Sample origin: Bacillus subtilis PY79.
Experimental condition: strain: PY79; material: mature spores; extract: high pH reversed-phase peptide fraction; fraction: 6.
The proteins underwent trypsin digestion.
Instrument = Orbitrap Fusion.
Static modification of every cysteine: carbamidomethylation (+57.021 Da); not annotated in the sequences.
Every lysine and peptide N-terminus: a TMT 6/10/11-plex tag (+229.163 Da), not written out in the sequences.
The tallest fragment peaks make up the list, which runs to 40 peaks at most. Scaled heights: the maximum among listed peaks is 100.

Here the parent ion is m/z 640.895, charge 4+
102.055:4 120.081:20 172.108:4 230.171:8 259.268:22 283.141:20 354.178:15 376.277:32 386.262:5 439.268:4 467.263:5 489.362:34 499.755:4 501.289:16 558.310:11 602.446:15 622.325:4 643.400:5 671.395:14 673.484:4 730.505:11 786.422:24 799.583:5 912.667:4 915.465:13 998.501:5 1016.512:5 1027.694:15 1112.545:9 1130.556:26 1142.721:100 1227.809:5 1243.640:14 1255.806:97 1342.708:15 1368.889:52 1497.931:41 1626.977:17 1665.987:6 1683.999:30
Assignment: KIVLDDLIEEGFGALIK (prob. 0.99)
Matched intensity: 68%
Bond coverage: 14 of 16
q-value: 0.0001
From protein: (R,R)-butanediol dehydrogenase (bdhA, O34788)
Protein positions: 318-334
Measured neutral mass: 2559.551 Da
Residues the ladder does not order: K1-V3
Explained peaks: [(102.055, "Imm-E"), (120.081, "Imm-F"), (230.171, "cleaved tag"), (376.277, "y1"), (489.362, "y2"), (602.446, "y3"), (673.484, "y4"), (730.505, "y5"), (799.583, "b3"), (912.667, "b4"), (1027.694, "b5"), (1142.721, "b6"), (1227.809, "a7"), (1255.806, "b7"), (1368.889, "b8"), (1497.931, "b9"), (1626.977, "b10"), (1665.987, "b11-H2O"), (1683.999, "b11")]